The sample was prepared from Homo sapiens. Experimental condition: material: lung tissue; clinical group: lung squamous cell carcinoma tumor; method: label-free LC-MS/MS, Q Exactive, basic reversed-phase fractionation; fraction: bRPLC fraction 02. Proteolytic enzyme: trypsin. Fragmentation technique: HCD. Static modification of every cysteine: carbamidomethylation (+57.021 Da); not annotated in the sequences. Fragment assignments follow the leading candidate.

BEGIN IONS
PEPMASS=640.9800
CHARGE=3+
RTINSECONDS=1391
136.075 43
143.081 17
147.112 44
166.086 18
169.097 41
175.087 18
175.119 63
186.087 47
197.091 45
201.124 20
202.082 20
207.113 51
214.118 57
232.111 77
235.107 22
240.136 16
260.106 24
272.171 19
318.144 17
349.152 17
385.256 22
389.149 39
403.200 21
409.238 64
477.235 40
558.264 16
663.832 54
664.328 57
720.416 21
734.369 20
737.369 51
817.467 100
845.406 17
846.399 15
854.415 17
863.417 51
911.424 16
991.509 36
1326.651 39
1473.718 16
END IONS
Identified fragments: 147.11 is y1 | 477.24 is y4 | 734.37 is y6 | 863.42 is y7 | 991.51 is y8 | 1326.65 is y11 | 663.83 is y11(2+) | 1473.72 is y12 | 737.37 is y12(2+) | 854.42 is y14(2+) | 911.42 is y15(2+) | 214.12 is b2 | 845.41 is y7-H2O | 846.40 is y7-NH3 | 197.09 is b2-NH3 | 349.15 is int. NSF | 664.33 is y11(2+) 13C
Proposed peptide: VNSFFSTFKEKESQDK (confident, 99%)
Mods: none; Molecular formula: C86H129N21O29; Error: -4.3 ppm; Explained intensity: 43%; Bonds covered: 9 of 15; Protein match: Apolipoprotein A-IV (APOA4, P06727); Organism: Homo sapiens; Neutral mass: 1919.918 Da; Order taken from the database: S3-F4, S6-F8, K11-E12, S13-D15